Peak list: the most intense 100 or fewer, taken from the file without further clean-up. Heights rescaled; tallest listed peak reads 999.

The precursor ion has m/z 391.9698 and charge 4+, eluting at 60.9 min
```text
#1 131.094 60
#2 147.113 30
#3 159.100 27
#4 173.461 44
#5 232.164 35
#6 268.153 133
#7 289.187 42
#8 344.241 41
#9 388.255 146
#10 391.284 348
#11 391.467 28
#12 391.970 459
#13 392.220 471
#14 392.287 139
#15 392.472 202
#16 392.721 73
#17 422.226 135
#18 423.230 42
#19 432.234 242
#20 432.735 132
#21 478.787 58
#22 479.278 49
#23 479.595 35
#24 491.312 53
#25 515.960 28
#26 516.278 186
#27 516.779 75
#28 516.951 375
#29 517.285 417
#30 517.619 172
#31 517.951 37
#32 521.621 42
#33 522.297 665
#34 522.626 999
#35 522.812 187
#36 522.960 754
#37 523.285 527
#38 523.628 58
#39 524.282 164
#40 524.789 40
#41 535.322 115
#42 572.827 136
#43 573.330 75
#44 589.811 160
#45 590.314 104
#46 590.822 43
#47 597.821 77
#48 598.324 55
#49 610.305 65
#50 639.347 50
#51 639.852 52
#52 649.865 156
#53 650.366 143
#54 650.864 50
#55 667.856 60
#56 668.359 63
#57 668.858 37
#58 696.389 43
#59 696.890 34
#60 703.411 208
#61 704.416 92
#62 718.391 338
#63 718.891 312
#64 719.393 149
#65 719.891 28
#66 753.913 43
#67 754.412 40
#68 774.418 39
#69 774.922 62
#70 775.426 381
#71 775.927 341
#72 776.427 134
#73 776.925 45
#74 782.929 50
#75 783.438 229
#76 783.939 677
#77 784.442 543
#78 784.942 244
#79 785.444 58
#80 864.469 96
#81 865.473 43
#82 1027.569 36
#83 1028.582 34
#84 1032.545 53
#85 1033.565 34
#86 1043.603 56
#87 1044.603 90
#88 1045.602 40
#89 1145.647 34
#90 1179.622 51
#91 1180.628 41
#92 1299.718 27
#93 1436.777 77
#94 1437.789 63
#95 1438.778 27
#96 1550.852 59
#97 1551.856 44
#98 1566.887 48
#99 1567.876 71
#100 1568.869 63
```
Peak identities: y1+ 147.113; z1+ 131.094; z2+ 268.153; z4+ 422.226; z6+ 610.305; z8++ 432.234; z11++ 589.811; z12++ 639.347; z13++ 667.856; c2+ 232.164; c3+ 289.187; c4+ 388.255; c5+ 535.322; c7+ 703.411; c9++ 478.787; c10+ 1043.603; c11++ 572.827; c13++ 649.865; c14++ 718.391; z5+H+ 524.282; z8+H+ 864.469; z11+H+ 1179.622; prec++++ 391.970; prec++ 782.929; prec++++ isotope 392.220; prec++++ 2nd isotope 392.472; prec++++ 3rd isotope 392.721; z4+ isotope 423.230; z8++ isotope 432.735; c11++ isotope 573.330; z11++ isotope 590.314; z12++ isotope 639.852; c13++ isotope 650.366; c13++ 2nd isotope 650.864; z13++ isotope 668.359; z13++ 2nd isotope 668.858; c7+ isotope 704.416; c14++ isotope 718.891; c14++ 2nd isotope 719.393; c14++ 3rd isotope 719.891; z8+H+ isotope 865.473; z11+H+ isotope 1180.628
Likeliest peptide: LTGVFAPRPSTGPHK
ID confidence: 0.99
Competing matches: nothing close
PTMs: none
Molecular formula: C71H113N21O19
Explained intensity: 36%
Backbone bonds with an ion: 10 of 14
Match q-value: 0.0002
Source protein: Small ribosomal subunit protein eS4 (Rps4x, P62702)
Observed mass: 1563.850 Da

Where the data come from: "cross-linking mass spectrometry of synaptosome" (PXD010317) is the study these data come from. Species of origin: Mus musculus. Sample conditions: run type: fraction series; strain: C57BL/6; material: hippocampus; extract: synaptosome fraction; treatment: DSSO cross-linking; fraction: SCX fraction 18. Peptides were produced with trypsin as the protease. Mass spectrometer: LTQ Orbitrap Elite. Fragmentation method: ETD.